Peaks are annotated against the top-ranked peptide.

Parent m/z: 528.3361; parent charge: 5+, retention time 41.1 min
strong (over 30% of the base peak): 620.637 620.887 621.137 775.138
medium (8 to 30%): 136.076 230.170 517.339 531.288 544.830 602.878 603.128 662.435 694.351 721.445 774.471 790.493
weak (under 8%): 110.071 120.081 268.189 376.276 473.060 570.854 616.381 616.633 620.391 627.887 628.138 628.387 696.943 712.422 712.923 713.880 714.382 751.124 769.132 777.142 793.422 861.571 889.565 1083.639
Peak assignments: {"376.276": "y1+ +K(+229.16)", "721.445": "y4+ +PFT", "517.339": "y7+++ +NK(+229.16)K(+229.16)", "544.830": "b6++", "120.081": "imm F", "230.170": "intact tag"}
Assignment: (+229.16)-AAMLK(+229.16)DNK(+229.16)K(+229.16)PFTK(+229.16)
Posterior probability: 90%
Next best: -
Chemical formula: C107[13C]20H214N23[15N]5O28S
Precursor mass error: +0.6 ppm
Taxon: Mus musculus

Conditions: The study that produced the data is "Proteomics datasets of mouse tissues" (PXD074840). Biological source: Mus musculus. Sample details: strain: C57BL/6N; sex: male and female mixed in TMT set. The sample was digested using trypsin. The fragmentation method was HCD, and the measurements were made on Orbitrap Exploris 240.